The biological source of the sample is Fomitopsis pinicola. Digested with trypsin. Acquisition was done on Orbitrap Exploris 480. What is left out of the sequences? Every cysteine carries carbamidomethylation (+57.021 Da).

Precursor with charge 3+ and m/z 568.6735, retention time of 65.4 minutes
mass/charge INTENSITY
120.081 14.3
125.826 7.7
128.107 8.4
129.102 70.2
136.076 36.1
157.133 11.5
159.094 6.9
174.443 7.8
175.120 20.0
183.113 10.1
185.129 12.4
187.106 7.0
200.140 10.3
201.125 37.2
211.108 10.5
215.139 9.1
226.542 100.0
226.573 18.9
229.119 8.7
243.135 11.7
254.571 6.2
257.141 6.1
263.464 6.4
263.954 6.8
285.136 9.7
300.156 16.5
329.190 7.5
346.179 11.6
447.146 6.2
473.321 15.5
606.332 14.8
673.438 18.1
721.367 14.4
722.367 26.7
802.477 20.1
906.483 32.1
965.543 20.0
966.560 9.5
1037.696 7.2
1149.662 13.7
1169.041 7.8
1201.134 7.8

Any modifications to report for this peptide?
No modification to report.

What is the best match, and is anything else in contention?
1) AKELIALYESIGIKR, 0.99

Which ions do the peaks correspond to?
175.120 is y1; 473.321 is y4; 673.438 is y6; 802.477 is y7; 965.543 is y8; 1149.662 is y10; 200.140 is b2; 183.113 is b2-NH3; 136.076 is immonium Y

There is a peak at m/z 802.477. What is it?
m/z 802.477 is assigned as y7, that is, the last 7 residues (ESIGIKR), charge 1+.

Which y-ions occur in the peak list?
y1, y4, y6, y7, y8 and y10.

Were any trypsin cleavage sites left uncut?
2 found, after K2 and K14.

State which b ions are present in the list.
b2.